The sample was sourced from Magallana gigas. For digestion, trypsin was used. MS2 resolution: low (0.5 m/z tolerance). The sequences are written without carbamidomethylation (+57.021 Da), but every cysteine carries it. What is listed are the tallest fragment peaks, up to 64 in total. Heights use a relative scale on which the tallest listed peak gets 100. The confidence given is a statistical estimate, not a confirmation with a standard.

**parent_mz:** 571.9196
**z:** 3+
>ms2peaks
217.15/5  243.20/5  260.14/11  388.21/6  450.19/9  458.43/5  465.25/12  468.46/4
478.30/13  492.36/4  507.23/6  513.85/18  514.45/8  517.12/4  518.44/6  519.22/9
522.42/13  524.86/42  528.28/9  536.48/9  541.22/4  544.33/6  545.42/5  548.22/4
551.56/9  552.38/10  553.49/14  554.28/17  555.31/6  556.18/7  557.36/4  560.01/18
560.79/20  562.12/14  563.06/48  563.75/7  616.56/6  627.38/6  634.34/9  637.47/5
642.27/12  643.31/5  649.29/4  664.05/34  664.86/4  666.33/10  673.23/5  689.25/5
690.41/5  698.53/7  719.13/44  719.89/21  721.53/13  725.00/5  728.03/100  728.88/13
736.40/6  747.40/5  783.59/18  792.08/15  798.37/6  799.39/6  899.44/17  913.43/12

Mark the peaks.
642.27 y5; 798.37 y7; 468.46 y8^2+; 524.86 y9^2+; 664.05 y11^2+; 728.03 y12^2+; 792.08 y13^2+; 260.14 b2; 388.21 b3; 666.33 b5; 719.13 y12-18^2+; 243.20 b2-17; 649.29 b5-17; 478.30 b8-18^2+; 643.31 y5 M+1

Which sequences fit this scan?
MQQYDLHGVSYGCR
Match confidence: confident

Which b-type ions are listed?
b2, b3 and b5.

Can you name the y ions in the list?
y5, y7, y8, y9, y11, y12 and y13.

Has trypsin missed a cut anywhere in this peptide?
There are none.

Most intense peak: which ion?
m/z 728.03 is due to y12^2+, that is, the last 12 residues (QYDLHGVSYGCR), charge 2+.